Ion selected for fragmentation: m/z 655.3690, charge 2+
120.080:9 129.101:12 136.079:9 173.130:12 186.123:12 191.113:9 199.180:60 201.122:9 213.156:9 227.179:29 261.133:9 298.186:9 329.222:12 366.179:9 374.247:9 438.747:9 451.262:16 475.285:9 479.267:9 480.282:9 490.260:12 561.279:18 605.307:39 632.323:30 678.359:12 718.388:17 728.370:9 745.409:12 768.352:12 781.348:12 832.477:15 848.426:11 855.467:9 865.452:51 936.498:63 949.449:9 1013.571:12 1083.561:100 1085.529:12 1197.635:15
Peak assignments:
605.307  y5
718.388  y6
865.452  y7
936.498  y8
1083.561  y9
227.179  b2
374.247  b3
129.101  y1-H2O
201.122  y2-NH3
848.426  y7-NH3
199.180  a2
479.267  internal IFAF
120.080  imm(F)
Top candidate: IIFAFISNWAK [99%]
Modifications: none | Chemical formula: C66H96N14O14 | Mass error: +0.3 ppm | Matched intensity: 56% | Bonds covered: 5 of 10 | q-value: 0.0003 | Protein: Clathrin heavy chain (E6C27_scaffold43052G001840, A0A5A7UJ54) | Location: 1256-1266 | Measured neutral mass: 1308.723 Da | Stretches of unproven order: S7-K11

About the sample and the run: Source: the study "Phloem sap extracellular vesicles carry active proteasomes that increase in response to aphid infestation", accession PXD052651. The sample under study is from Cucumis melo var. momordica. The enzyme used for digestion was trypsin. Analysis was carried out on TripleTOF 5600.